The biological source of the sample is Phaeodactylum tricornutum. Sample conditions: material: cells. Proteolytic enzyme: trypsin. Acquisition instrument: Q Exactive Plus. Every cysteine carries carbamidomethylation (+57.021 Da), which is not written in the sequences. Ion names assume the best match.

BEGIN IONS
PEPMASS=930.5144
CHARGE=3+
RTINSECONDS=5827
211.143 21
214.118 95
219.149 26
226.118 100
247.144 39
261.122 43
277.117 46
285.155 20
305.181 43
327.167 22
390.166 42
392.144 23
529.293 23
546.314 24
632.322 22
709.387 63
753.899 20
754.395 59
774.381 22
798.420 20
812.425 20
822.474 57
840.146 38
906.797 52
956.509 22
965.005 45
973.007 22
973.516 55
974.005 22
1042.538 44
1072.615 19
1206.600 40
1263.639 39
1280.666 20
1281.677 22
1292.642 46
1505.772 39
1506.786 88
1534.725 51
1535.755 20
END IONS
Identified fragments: {"305.181": "y3+ +SAK", "709.387": "y6+ +YQL", "822.474": "y7+ +L", "1280.666": "y11+", "1505.772": "y13+ +PQ", "247.144": "b2+ +VF", "1072.615": "b10+", "529.293": "y5-NH3+", "1263.639": "y11-NH3+", "632.322": "y11-NH3++", "219.149": "a2+", "285.155": "internal GQV", "327.167": "internal PQT", "1281.677": "y11+ iso1"}
Plausible peptides:
1) VFIGQVVDTLVLPQTDEILYQLSAK: strong, 90%
PTMs: none; Bond coverage: 7 of 24; From protein: Uncharacterized protein (PTTT1_LOCUS55612, A0A8J9THA9); Residues: 287-311; Taxon: Phaeodactylum tricornutum; Order not shown by the fragments: V1-F2, I3-L10, V11-L12, P13-Q14, T15-I18, Y20-L22, S23-K25